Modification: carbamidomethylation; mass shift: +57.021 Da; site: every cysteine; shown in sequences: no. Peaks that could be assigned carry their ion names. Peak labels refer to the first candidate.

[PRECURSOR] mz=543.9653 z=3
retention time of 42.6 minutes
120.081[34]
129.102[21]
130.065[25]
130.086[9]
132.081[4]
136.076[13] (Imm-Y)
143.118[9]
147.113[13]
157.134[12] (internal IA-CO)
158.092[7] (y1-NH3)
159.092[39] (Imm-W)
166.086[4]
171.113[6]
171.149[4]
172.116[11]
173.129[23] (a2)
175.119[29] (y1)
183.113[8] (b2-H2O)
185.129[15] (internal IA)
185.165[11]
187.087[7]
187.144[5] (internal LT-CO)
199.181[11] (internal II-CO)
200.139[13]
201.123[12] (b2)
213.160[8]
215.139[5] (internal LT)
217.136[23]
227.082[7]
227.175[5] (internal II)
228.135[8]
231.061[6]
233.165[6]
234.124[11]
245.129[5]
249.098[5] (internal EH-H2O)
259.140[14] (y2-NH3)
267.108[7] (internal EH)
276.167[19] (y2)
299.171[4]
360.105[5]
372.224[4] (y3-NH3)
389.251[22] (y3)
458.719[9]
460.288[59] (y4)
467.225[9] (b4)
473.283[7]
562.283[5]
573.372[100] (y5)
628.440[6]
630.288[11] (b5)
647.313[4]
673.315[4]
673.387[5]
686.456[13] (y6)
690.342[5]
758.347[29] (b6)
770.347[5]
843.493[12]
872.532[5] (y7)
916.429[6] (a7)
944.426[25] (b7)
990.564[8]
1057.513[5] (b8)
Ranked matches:
- SLEHYQWIIALTR	99%
Theoretical neutral mass: 1628.8675 Da | Mass error: +4.0 ppm | Intensity explained: 61% | From protein: ribonucleoside-diphosphate reductase (VSAL_I1269, B6EK06) | Protein positions: 92-104 | Organism: Aliivibrio salmonicida | Observed mass: 1628.874 Da

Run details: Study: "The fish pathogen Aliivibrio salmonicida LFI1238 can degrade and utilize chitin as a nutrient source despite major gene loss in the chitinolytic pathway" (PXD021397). The sample derives from Aliivibrio salmonicida LFI1238. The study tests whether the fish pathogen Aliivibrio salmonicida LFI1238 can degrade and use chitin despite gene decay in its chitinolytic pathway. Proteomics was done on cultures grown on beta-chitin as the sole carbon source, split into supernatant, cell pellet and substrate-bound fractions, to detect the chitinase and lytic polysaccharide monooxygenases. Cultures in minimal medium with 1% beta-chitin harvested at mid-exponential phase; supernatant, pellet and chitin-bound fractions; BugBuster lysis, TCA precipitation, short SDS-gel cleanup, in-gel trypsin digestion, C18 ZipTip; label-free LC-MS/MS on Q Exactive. Sample details: strain: LFI1238; medium: minimal medium with 1% beta-chitin as sole carbon source; time: mid-exponential phase. Protein cleavage by trypsin. The instrument in this experiment was Q Exactive; ions were fragmented by HCD.